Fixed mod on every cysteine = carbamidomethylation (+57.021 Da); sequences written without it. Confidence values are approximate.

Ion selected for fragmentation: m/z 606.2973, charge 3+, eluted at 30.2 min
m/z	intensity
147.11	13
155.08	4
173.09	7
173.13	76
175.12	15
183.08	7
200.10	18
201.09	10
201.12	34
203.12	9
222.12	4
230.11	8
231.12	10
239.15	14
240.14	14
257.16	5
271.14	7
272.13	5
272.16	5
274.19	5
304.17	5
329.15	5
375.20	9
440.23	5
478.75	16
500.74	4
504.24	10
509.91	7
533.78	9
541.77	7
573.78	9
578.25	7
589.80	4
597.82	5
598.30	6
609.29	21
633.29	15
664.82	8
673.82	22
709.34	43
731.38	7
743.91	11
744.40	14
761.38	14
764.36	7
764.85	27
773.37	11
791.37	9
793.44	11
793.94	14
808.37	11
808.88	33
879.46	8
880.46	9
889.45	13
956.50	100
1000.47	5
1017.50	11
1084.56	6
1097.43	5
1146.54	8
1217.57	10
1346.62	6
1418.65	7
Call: SLAQAEAEQQKEEAER
Probability: 99%
Calculated mass: 1815.8599 Da
Mass error: +5.6 ppm
Protein: Plectin (PLEC, A0A6J2E8Z3)
Location: 1812-1827
Species: Zalophus californianus
Neutral mass: 1815.870 Da
Order not shown by the fragments: S1-L2
What each peak is:
173.09,internal AE-CO
173.13,a2
175.12,y1
183.08,internal AE-H2O
200.10,internal AQ
201.09,internal AE
201.12,b2
257.16,internal QK
271.14,internal AQA
272.16,b3
304.17,y2
329.15,internal QAE
375.20,y3
500.74,y8-NH3^2
504.24,y4
573.78,y9^2
609.29,y10^2
633.29,y5
664.82,y11-H2O^2
673.82,y11^2
709.34,y12^2
761.38,y6
764.36,y13-H2O^2
764.85,y13-NH3^2
773.37,y13^2
808.88,y14^2
889.45,y7
1000.47,y8-NH3
1017.50,y8
1146.54,y9
1217.57,y10
1346.62,y11

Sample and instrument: The biological source of the sample is Zalophus californianus. Sample details: material: cerebrospinal fluid; setting: stranded animals in rehabilitation, collected post-mortem. Cleavage enzyme: trypsin. Note that the instrument was Orbitrap Fusion Lumos.